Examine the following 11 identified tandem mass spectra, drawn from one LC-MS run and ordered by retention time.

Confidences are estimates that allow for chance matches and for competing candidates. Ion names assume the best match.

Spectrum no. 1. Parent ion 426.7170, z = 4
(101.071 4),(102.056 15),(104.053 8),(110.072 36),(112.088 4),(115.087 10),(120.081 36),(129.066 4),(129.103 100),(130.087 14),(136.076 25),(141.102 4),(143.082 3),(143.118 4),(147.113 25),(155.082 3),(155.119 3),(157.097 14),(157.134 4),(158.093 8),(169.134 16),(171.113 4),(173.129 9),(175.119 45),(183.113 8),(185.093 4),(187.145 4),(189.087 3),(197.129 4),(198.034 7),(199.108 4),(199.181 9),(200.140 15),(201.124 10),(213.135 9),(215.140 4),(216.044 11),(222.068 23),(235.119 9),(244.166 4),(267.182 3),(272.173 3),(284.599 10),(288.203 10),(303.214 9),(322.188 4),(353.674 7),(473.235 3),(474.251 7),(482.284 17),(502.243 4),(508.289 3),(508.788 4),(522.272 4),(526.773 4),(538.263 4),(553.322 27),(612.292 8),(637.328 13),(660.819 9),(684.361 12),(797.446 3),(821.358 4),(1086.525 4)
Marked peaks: y1 (175.119); y2 (288.203); y3^2+ (213.135); y4 (482.284); y5 (553.322); y6 (684.361); y7 (797.446); y9 (1086.525); y10^2+ (612.292); y11^2+ (660.819); y12^3+ (473.235); y13^3+ (502.243); b2 (200.140); y1-NH3 (158.093); b2-NH3 (183.113); immonium E (102.056); immonium M (104.053); immonium H (110.072); immonium R-NH3 (112.088)
ID: AKSPPHC[+57.0215]ELMAGHLR [99%]
Formula: C72H118N24O20S2 | Protein's organism: Homo sapiens

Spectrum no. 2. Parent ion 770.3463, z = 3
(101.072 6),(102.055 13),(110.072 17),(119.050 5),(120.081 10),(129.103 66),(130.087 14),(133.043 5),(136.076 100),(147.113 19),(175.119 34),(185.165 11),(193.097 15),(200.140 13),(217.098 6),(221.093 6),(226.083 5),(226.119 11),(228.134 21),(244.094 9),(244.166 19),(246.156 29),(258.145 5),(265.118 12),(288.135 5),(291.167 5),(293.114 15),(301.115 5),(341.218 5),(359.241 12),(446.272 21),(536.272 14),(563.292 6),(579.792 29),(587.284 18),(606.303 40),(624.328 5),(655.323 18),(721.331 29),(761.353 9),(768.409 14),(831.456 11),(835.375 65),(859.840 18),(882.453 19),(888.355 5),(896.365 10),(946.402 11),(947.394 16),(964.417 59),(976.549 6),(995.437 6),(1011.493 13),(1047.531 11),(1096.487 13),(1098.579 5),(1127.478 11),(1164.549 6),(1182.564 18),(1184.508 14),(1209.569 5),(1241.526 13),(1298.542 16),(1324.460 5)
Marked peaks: y1 (175.119); y2 (246.156); y3 (359.241); y4 (446.272); y5 (606.303); y6 (721.331); y7 (835.375); y8 (964.417); y9 (1127.478); y10 (1184.508); y11 (1241.526); y12 (1298.542); b6 (655.323); b7 (768.409); b8 (882.453); b9 (1011.493); b12 (1182.564); y8-H2O (946.402); y8-NH3 (947.394); b12-H2O (1164.549); a2 (185.165); internal-GY-CO (193.097); internal-LN-CO (200.140); internal-GY (221.093); internal-NE-H2O (226.083); internal-LN (228.134); internal-NE (244.094); internal-YE-CO (265.118); internal-YE (293.114); internal-NEG (301.115); immonium E (102.055); immonium H (110.072); immonium C(cam) (133.043); immonium Y (136.076)
ID: IVHTGM[+15.9949]LNEGGGYENDC[+57.0215]SIAR [99%]
Formula: C94H149N29O35S2 | Protein's organism: Homo sapiens

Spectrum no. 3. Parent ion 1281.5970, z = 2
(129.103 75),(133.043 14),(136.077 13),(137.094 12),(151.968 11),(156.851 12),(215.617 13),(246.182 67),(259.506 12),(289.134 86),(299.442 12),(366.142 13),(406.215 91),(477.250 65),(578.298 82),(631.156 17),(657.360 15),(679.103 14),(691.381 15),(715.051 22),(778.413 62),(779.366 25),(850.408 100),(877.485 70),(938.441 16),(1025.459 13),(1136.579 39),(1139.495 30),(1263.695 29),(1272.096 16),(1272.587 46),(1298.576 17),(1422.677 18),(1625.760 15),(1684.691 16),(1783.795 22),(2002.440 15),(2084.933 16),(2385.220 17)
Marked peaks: y2 (246.182); y3 (406.215); y4 (477.250); y5 (578.298); y6 (691.381); y7 (778.413); y8 (877.485); y11 (1136.579); y14 (1422.677); b8 (779.366); b9 (850.408); b12 (1139.495); b18 (1684.691); b19 (1783.795); b22 (2084.933); parent-H2O^2+ (1272.096); parent-NH3^2+ (1272.587); internal-C[+57.0215]K (289.134); immonium C(cam) (133.043); immonium Y (136.077)
ID: KGGSYSQAASSDSAQGSDVSLTAC[+57.0215]KV isolated at M+1 [90%]
Formula: C103H169N31O43S

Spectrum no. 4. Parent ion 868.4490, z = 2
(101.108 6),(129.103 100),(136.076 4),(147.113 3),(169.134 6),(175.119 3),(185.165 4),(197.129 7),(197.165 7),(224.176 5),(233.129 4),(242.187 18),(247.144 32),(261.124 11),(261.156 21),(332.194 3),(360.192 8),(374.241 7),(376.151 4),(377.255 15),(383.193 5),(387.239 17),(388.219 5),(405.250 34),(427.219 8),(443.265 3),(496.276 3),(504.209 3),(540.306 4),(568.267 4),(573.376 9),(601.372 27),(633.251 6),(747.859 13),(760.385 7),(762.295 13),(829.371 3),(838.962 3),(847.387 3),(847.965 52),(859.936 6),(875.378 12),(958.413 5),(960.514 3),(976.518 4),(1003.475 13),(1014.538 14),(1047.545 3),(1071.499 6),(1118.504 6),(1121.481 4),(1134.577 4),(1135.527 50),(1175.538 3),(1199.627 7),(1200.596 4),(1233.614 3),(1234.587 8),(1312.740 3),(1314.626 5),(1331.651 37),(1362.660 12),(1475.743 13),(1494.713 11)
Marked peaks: y2 (261.156); y3 (374.241); y6 (760.385); y9 (1135.527); y9^2+ (568.267); y10 (1234.587); y11 (1331.651); y12 (1494.713); y12^2+ (747.859); b2 (242.187); b3 (405.250); b5 (601.372); b8 (976.518); b10 (1233.614); b11 (1362.660); b12 (1475.743); y9-NH3 (1118.504); y11-NH3 (1314.626); b2-H2O (224.176); b3-H2O (387.239); b3-NH3 (388.219); a1 (101.108); a3 (377.255); a5 (573.376); parent-NH3^2+ (859.936); internal-PV-CO (169.134); internal-PV (197.129); internal-YP-CO (233.129); internal-YP (261.124); internal-YPV (360.192); internal-PYD (376.151); internal-PYDQ (504.209); internal-PYDQE (633.251); internal-PYDQEE (762.295); immonium Y (136.076)
ID: KIYPVPYDQEELKN [99%]
Formula: C80H122N18O25 | Protein's organism: Homo sapiens

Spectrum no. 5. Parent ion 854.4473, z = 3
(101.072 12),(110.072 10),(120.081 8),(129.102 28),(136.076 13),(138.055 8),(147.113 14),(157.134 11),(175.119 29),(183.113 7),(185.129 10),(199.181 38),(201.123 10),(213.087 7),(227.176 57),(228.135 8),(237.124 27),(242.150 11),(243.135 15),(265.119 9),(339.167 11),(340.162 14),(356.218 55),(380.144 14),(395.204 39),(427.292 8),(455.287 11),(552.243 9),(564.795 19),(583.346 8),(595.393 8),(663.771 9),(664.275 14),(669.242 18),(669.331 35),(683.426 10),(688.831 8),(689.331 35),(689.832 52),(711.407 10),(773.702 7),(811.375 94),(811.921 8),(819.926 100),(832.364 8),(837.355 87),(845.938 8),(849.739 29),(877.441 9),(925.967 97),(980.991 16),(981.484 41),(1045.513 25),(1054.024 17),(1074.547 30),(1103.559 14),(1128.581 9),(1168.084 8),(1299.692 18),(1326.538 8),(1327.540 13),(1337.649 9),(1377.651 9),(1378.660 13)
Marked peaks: y1 (175.119); y10 (1074.547); y12 (1299.692); y15^2+ (819.926); y16^2+ (877.441); y17^2+ (925.967); y19^2+ (1054.024); y20^2+ (1103.559); y21^2+ (1168.084); b2 (227.176); b3 (356.218); b4 (455.287); b5 (583.346); b6 (711.407); y18-H2O^2+ (980.991); y18-NH3^2+ (981.484); y19-NH3^2+ (1045.513); a2 (199.181); a4 (427.292); internal-PD (213.087); internal-VQ (228.135); internal-LE (243.135); internal-PNQ (340.162); internal-PDPNQ (552.243); immonium Q (101.072)
ID: LLEVQQPDPNQPKPEGSETSVLR [90%]
Formula: C110H181N31O39 | Protein's organism: Homo sapiens

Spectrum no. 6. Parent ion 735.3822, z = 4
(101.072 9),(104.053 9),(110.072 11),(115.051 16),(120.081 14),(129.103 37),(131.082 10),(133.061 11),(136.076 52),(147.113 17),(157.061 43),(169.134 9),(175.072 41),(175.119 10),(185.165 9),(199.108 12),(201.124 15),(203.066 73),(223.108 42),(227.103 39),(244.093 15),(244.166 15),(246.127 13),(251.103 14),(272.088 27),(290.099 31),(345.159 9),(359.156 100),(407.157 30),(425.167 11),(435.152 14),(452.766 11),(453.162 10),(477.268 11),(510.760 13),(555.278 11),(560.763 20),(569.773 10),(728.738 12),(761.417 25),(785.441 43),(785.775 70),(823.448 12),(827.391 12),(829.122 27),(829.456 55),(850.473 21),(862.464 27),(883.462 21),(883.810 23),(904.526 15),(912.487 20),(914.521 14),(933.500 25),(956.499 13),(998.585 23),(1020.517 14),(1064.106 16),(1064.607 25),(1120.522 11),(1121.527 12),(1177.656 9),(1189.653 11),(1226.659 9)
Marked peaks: y1 (133.061); y3 (359.156); y5 (555.278); y9 (1020.517); y9^2+ (510.760); y15^2+ (850.473); y16^2+ (914.521); y19^3+ (728.738); y21^2+ (1177.656); y21^3+ (785.441); y22^3+ (829.122); y24^3+ (912.487); b2 (203.066); b3 (290.099); b4 (453.162); y1-H2O (115.051); y2-H2O (244.093); b3-H2O (272.088); b4-H2O (435.152); a2 (175.072); a4 (425.167); internal-PE-CO (199.108); internal-SY-CO (223.108); internal-PE (227.103); internal-SY (251.103); immonium Q (101.072); immonium M (104.053); immonium H (110.072); immonium Y (136.076); y21^3+ 13C (785.775); y22^3+ 13C (829.456)
ID: SDSYMGLDQIKPLKLEVHEAKPVPEN isolated at M+1 [90%]
Formula: C130H209N33O42S | Protein's organism: Homo sapiens

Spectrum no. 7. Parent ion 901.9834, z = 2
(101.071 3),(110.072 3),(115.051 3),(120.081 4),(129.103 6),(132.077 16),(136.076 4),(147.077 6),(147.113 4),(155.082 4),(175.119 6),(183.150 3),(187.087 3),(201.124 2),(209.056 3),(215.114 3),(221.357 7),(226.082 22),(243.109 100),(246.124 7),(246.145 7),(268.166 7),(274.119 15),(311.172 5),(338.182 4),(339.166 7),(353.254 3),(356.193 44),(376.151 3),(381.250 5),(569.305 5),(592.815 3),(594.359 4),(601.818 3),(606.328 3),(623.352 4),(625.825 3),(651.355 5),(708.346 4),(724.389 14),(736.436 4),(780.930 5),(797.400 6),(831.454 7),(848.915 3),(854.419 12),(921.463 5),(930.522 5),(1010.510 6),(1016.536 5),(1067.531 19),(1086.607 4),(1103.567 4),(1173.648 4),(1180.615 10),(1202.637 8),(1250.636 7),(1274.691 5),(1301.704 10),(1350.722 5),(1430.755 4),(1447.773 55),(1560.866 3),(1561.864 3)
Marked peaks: y1 (147.077); y2 (246.145); y5 (569.305); y7 (797.400); y8 (854.419); y10 (1010.510); y11 (1067.531); y12 (1180.615); y14 (1350.722); y15 (1447.773); y15^2+ (724.389); y16 (1560.866); y16^2+ (780.930); b2 (243.109); b3 (356.193); b6 (623.352); b7 (736.436); y15-NH3 (1430.755); b2-NH3 (226.082); b3-H2O (338.182); b3-NH3 (339.166); b6-NH3 (606.328); a2 (215.114); internal-GG (115.051); internal-PG (155.082); internal-LPG (268.166); internal-GVGP (311.172); internal-LPGL (381.250); immonium Q (101.071); immonium H (110.072); y16 13C (1561.864)
ID: NQLPGLLGGVGPMHSVVQ [99%]
Formula: C79H131N23O23S | Protein's organism: Homo sapiens

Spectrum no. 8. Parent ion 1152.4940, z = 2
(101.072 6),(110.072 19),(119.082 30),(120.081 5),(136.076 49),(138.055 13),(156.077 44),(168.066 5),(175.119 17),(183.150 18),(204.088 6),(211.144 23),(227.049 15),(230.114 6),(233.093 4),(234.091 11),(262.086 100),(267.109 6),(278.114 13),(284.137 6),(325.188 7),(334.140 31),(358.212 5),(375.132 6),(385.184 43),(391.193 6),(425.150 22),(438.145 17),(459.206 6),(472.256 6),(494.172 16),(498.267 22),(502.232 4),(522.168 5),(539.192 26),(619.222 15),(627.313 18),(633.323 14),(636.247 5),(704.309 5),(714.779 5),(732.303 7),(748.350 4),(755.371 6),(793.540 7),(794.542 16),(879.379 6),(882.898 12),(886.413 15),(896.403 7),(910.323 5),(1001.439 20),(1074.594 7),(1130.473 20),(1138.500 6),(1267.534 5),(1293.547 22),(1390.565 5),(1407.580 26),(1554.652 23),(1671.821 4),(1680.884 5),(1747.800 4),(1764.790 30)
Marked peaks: y1 (156.077); y2 (284.137); y3 (385.184); y4 (498.267); y5 (627.313); y6 (755.371); y7 (886.413); y8 (1001.439); y9 (1130.473); y10 (1293.547); y11 (1407.580); y12 (1554.652); y14 (1764.790); y14^2+ (882.898); b2 (262.086); b3 (425.150); b4 (539.192); b5 (636.247); b7 (896.403); y2-NH3 (267.109); y11-NH3 (1390.565); b4-NH3 (522.168); b5-NH3 (619.222); b6-NH3 (732.303); b7-NH3 (879.379); a2 (234.091); internal-PL-CO (183.150); internal-PL (211.144); internal-TQ (230.114); internal-YN (278.114); internal-NPL (325.188); internal-PLF (358.212); internal-DMQ (375.132); internal-C[+57.0215]YN (438.145); internal-NPLF (472.256); internal-MQEI (502.232); immonium Q (101.072); immonium H (110.072); immonium F (120.081); immonium Y (136.076)
ID: TC[+57.0215]YNPLFNYEDMQEITQH isolated at M+1 [90%]
Formula: C100H143N25O34S2 | Protein's organism: Homo sapiens

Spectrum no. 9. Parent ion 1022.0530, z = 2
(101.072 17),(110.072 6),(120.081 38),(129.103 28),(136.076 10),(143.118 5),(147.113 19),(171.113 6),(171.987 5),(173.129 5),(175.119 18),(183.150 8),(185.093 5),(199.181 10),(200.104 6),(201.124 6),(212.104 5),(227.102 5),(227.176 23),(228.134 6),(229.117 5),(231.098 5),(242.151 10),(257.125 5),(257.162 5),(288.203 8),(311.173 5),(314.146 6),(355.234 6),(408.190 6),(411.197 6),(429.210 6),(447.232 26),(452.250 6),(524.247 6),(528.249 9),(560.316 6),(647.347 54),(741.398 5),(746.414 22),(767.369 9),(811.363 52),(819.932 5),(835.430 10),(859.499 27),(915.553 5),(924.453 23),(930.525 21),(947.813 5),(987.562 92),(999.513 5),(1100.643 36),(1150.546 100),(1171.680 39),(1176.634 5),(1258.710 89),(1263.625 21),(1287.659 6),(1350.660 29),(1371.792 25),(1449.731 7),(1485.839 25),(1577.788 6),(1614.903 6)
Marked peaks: y1 (175.119); y4 (447.232); y5 (560.316); y6 (647.347); y7 (746.414); y8 (859.499); y10 (987.562); y11 (1100.643); y12 (1171.680); y13 (1258.710); y14 (1371.792); y15 (1485.839); b6 (429.210); b6-H2O (411.197); b9-NH3 (767.369); b11-H2O (924.453); internal-LG-CO (143.118); internal-LG (171.113); internal-LS-CO (173.129); internal-AQ (200.104); internal-LS (201.124); internal-NL (228.134); internal-ALG (242.151); internal-GAQ (257.125); internal-AQN (314.146); internal-LGAL (355.234); immonium Q (101.072)
ID: GSVGGAQNLSALGALVSLSNAR isolated at M+1 [90%]
Formula: C85H148N28O30 | Protein's organism: Homo sapiens

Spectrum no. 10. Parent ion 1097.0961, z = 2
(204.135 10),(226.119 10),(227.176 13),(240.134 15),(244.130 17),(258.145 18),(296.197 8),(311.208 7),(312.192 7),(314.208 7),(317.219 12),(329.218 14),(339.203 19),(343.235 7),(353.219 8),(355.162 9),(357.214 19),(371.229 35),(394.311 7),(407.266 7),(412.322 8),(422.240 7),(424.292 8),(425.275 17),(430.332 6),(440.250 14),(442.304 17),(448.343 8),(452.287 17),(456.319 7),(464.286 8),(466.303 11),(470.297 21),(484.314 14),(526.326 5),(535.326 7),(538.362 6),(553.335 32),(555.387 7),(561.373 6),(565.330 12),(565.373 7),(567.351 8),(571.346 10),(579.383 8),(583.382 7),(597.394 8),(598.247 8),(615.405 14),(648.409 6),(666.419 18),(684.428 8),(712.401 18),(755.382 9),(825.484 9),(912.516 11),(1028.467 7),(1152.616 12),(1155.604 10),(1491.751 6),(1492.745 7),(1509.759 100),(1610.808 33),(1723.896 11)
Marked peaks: y2 (204.135); y3 (317.219); y4 (464.286); y5 (565.330); y6 (712.401); y7 (825.484); y8 (912.516); y10 (1155.604); y13 (1509.759); y13^2+ (755.382); y14 (1610.808); y15 (1723.896); b3 (244.130); b4 (357.214); b5 (470.297); b6 (583.382); b7 (684.428); b11 (1152.616); y13-H2O (1491.751); y13-NH3 (1492.745); b3-H2O (226.119); b4-H2O (339.203); b5-H2O (452.287); b6-H2O (565.373); b7-H2O (666.419); a4 (329.218); a5 (442.304); a6 (555.387); internal-LL (227.176); internal-GSL-H2O (240.134); internal-GSL (258.145); internal-SLL-H2O (296.197); internal-LTP (312.192); internal-SLL (314.208); internal-PQE (355.162); internal-GSLL (371.229); internal-LLTP (425.275); internal-LTPQ (440.250); internal-PQENE (598.247)
ID: VGSLLLTPQENESLFTFLGK [99%]
Formula: C101H161N23O31 | Protein's organism: Homo sapiens

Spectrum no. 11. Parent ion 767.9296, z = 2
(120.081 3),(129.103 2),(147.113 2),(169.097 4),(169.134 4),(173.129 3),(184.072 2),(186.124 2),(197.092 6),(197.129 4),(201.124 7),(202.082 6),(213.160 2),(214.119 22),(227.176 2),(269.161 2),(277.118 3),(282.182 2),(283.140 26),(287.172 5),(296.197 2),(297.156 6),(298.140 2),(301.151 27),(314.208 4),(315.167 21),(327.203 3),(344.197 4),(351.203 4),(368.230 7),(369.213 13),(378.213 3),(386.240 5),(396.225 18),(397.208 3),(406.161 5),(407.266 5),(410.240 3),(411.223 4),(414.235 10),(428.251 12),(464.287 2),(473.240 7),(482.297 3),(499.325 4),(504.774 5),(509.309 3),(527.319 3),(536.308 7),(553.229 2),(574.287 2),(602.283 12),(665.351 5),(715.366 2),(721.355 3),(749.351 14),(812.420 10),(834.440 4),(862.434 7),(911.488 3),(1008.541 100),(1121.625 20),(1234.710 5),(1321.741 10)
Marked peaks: y1 (147.113); y3 (407.266); y4 (536.308); y5 (665.351); y6 (812.420); y7 (911.488); y8 (1008.541); y8^2+ (504.774); y9 (1121.625); y10 (1234.710); y11 (1321.741); b2 (214.119); b3 (301.151); b4 (414.235); b5 (527.319); y1-H2O (129.103); b2-NH3 (197.092); b3-H2O (283.140); b4-H2O (396.225); b4-NH3 (397.208); b5-H2O (509.309); a2 (186.124); a4 (386.240); a5 (499.325); internal-PV-CO (169.134); internal-SL-CO (173.129); internal-NS-H2O (184.072); internal-PV (197.129); internal-SL (201.124); internal-NS (202.082); internal-LL (227.176); internal-FE (277.118); internal-SLL-H2O (296.197); internal-NSL-H2O (297.156); internal-SLL (314.208); internal-NSL (315.167); internal-PVF (344.197); internal-FEE (406.161); internal-NSLL (428.251); internal-PVFE (473.240); internal-FEEF (553.229); internal-PVFEE (602.283); internal-PVFEEF (749.351); immonium F (120.081)
ID: VNSLLPVFEEFLK [99%]
Formula: C74H115N15O20 | Protein's organism: Homo sapiens

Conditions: The sample was obtained from Homo sapiens. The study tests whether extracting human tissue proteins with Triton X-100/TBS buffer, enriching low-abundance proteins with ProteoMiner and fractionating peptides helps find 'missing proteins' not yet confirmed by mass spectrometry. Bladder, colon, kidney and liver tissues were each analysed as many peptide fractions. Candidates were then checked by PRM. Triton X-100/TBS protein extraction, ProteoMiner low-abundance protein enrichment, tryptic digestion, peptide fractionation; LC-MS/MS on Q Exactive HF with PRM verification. Sample conditions: material: bladder tissue; method: LC-MS/MS, Q Exactive HF. The data were collected using HCD fragmentation.